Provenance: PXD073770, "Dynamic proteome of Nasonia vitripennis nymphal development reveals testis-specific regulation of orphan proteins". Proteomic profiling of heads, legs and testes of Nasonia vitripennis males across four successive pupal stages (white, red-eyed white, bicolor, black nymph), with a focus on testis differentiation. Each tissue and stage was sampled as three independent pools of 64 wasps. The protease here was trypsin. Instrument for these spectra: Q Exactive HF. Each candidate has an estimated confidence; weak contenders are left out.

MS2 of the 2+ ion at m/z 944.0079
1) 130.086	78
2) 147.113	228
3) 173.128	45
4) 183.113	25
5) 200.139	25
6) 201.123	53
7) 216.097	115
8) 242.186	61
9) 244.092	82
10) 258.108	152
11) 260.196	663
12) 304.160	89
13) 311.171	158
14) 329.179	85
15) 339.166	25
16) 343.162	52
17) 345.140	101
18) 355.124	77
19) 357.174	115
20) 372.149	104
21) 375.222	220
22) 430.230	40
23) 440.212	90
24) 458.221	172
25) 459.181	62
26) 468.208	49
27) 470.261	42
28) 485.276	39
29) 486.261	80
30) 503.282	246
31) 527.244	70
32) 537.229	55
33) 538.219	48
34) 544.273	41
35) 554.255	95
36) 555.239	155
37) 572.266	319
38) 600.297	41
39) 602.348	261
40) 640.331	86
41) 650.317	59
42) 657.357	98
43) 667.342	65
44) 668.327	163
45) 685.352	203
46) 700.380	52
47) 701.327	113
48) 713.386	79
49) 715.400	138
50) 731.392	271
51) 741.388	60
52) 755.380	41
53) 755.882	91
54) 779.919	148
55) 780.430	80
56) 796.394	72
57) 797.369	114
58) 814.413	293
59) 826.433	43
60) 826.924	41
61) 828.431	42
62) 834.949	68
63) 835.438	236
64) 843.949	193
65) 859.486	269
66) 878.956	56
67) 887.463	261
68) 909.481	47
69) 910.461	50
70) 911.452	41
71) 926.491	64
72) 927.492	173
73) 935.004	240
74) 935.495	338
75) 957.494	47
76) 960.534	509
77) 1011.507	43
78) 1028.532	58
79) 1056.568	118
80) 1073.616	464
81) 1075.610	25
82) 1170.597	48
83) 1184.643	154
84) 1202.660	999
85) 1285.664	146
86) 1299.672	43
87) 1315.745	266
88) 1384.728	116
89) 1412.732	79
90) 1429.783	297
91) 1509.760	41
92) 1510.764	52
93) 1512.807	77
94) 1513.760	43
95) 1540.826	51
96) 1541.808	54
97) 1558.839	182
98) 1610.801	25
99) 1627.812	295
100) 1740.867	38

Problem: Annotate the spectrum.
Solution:
| m/z | ion |
|---|---|
| 147.11 | y1 +K |
| 260.20 | y2 +L |
| 375.22 | y3 +D |
| 503.28 | y4 +Q |
| 602.35 | y5 +V |
| 731.39 | y6 +E |
| 859.49 | y7 +K |
| 960.53 | y8 +T |
| 1073.62 | y9 +L |
| 1202.66 | y10 +E |
| 1315.75 | y11 +I |
| 1429.78 | y12 +N |
| 715.40 | y12^2 |
| 1558.84 | y13 +E |
| 779.92 | y13^2 |
| 843.95 | y14^2 +Q |
| 887.46 | y15^2 +S |
| 201.12 | b2 +LS |
| 329.18 | b3 +Q |
| 458.22 | b4 +E |
| 572.27 | b5 +N |
| 685.35 | b6 +I |
| 1028.53 | b9 +ELT |
| 1285.66 | b11 +KE |
| 1384.73 | b12 +V |
| 1627.81 | b14 +QD |
| 814.41 | b14^2 |
| 130.09 | y1-NH3 |
| 242.19 | y2-H2O |
| 485.28 | y4-H2O |
| 486.26 | y4-NH3 |
| 713.39 | y6-H2O |
| 1184.64 | y10-H2O |
| 1540.83 | y13-H2O |
| 1541.81 | y13-NH3 |
| 834.95 | y14-H2O^2 |
| 835.44 | y14-NH3^2 |
| 878.96 | y15-NH3^2 |
| 183.11 | b2-H2O |
| 311.17 | b3-H2O |
| 440.21 | b4-H2O |
| 554.26 | b5-H2O |
| 555.24 | b5-NH3 |
| 667.34 | b6-H2O |
| 668.33 | b6-NH3 |
| 797.37 | b7-NH3 |
| 910.46 | b8-NH3 |
| 1011.51 | b9-NH3 |
| 1610.80 | b14-NH3 |
| 173.13 | a2 |
| 430.23 | a4 |
| 544.27 | a5 |
| 657.36 | a6 |
| 935.00 | precursor-H2O^2 |
| 935.50 | precursor-NH3^2 |
| 216.10 | int SQ |
| 244.09 | int EN |
| 258.11 | int QE |
| 339.17 | int ENI-H2O |
| 343.16 | int VQD |
| 345.14 | int SQE |
| 357.17 | int ENI |
| 372.15 | int QEN |
| 459.18 | int SQEN |
| 470.26 | int NIEL |

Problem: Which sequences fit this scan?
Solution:
* LSQENIELTKEVQDLK | 99%

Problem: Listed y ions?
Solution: y1, y2, y3, y4, y5, y6, y7, y8, y9, y10, y11, y12, y13, y14 and y15.

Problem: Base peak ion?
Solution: The signal at m/z 1202.660 is annotated y10: the last 10 residues (ELTKEVQDLK), charge 1+.

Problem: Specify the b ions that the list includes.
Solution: b2, b3, b4, b5, b6, b9, b11, b12 and b14.